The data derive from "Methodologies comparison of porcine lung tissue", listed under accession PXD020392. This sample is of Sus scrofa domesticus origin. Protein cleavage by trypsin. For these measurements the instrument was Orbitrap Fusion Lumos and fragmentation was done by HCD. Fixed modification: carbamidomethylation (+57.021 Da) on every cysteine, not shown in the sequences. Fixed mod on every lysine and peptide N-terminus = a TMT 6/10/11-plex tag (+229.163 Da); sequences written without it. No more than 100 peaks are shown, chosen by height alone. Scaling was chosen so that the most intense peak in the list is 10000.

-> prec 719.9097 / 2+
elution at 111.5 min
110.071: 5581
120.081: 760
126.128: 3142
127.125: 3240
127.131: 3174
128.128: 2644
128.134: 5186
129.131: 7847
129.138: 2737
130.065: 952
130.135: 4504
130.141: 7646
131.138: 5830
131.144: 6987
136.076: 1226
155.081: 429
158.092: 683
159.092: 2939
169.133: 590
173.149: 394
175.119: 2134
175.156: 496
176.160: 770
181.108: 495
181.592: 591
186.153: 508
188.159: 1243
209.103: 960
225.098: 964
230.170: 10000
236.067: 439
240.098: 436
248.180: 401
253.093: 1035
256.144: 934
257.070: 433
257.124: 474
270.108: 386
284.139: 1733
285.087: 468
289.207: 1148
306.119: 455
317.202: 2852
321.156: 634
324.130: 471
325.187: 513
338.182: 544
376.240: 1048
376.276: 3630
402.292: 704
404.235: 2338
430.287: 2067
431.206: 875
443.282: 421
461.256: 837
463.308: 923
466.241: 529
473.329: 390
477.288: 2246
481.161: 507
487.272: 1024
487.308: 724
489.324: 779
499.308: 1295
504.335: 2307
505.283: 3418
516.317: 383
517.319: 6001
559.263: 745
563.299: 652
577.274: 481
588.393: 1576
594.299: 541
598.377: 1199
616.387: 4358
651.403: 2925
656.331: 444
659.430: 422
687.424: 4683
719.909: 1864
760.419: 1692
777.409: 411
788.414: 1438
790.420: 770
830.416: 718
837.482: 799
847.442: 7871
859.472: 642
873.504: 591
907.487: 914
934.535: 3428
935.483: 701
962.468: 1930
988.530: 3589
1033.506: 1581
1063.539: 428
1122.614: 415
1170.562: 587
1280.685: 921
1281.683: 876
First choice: SSTPWFQK
Certainty: firm
Monoisotopic mass: 1437.8022 Da; Share of listed intensity explained: 57%; Bonds covered: 7 of 7; Order not shown by the fragments: none
Peak labels: 120.081 = immonium F; 126.128 = tag reporter; 127.125 = tag reporter; 127.131 = tag reporter; 128.128 = tag reporter; 128.134 = tag reporter; 129.131 = tag reporter; 129.138 = tag reporter; 130.135 = tag reporter; 130.141 = tag reporter; 131.138 = tag reporter; 131.144 = tag reporter; 159.092 = immonium W; 230.170 = intact tag; 289.207 = a1; 317.202 = b1; 376.240 = a2; 376.276 = y1; 404.235 = b2; 431.206 = int(PWF); 477.288 = a3; 487.272 = b3-H2O; 487.308 = y2-NH3; 504.335 = y2; 505.283 = b3; 559.263 = int(PWFQ); 651.403 = y3; 719.909 = precursor²⁺; 760.419 = a5; 788.414 = b5; 837.482 = y4; 907.487 = a6; 934.535 = y5; 935.483 = b6; 1063.539 = b7; 1122.614 = y7